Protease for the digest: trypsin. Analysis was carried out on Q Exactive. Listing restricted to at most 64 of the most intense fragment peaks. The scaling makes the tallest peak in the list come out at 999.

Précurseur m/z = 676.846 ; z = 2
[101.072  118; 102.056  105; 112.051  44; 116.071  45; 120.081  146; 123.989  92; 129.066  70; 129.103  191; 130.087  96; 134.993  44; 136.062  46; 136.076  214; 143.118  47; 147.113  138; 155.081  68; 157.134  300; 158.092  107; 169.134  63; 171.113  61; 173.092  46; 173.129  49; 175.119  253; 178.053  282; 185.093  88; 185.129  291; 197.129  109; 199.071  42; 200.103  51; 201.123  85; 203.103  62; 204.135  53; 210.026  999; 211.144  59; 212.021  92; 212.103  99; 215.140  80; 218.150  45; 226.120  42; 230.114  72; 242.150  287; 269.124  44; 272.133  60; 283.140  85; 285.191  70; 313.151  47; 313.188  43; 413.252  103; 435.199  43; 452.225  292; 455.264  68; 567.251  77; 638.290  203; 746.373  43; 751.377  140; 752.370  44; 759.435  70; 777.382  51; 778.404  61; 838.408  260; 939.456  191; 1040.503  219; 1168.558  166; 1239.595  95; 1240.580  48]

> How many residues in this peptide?
Number of residues: 13.

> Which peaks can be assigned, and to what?
175.119 → y1
452.225 → y3
567.251 → y4
638.290 → y5
751.377 → y6
838.408 → y7
939.456 → y8
1040.503 → y9
1168.558 → y11
1239.595 → y12
185.129 → b2
242.150 → b3
313.188 → b4
158.092 → y1-NH3
272.133 → y2-NH3
435.199 → y3-NH3
157.134 → a2
285.191 → a4
101.072 → int(AG-CO)
129.066 → int(AG)
155.081 → int(AT-H2O)
173.092 → int(AT)
173.129 → int(SL-CO)
185.093 → int(TT-H2O)
200.103 → int(AGA)
201.123 → int(SL)
203.103 → int(TT)
212.103 → int(GAT-H2O)
230.114 → int(GAT)
136.076 → Imm-Y

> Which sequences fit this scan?
IAGATTSLADYNR (0.99)

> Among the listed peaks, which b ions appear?
b2, b3 and b4.

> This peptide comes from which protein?
Aspartyl/glutamyl-tRNA(Asn/Gln) amidotransferase subunit B (gatB, A0QUX1), residues 157 to 169.

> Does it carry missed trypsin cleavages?
Zero missed sites.